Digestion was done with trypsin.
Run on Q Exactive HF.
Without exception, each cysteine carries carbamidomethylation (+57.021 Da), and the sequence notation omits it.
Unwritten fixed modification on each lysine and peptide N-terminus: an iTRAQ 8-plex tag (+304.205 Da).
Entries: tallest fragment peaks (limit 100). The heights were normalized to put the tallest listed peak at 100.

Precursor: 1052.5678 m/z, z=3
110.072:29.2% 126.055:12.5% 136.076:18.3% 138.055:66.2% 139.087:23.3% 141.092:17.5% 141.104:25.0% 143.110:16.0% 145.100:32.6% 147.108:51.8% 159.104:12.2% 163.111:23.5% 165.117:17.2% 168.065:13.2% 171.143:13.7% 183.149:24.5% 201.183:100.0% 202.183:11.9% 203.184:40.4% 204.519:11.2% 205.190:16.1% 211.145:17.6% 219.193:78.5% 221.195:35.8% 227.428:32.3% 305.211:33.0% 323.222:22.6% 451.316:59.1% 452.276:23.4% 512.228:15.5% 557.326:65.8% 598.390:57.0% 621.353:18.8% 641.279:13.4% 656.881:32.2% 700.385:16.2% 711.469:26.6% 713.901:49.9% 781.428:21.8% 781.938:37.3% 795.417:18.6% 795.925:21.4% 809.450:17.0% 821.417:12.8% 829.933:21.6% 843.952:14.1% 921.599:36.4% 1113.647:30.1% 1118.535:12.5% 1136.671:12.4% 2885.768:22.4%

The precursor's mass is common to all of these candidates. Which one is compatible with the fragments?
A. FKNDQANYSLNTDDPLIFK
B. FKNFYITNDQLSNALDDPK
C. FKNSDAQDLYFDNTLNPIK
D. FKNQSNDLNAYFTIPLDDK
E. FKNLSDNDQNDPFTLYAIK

FKNDQANYSLNTDDPLIFK, labeled A. Totals of matched b and y ions: 11 for A, 2 for B, 3 for C, 2 for D and 2 for E.

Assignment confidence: 99%
Annotation:
y(1): 451.316
y(2): 598.390
y(3): 711.469
y(5): 921.599
b(1): 452.276
b(4): 1113.647
b(4) 2+: 557.326
b(5) 2+: 621.353
b(6) 2+: 656.881
b(7) 2+: 713.901
b(8) 2+: 795.417
b(9)-H2O 2+: 829.933
imm Y: 136.076
tag ion: 305.211
b(8) 2+ isotope: 795.925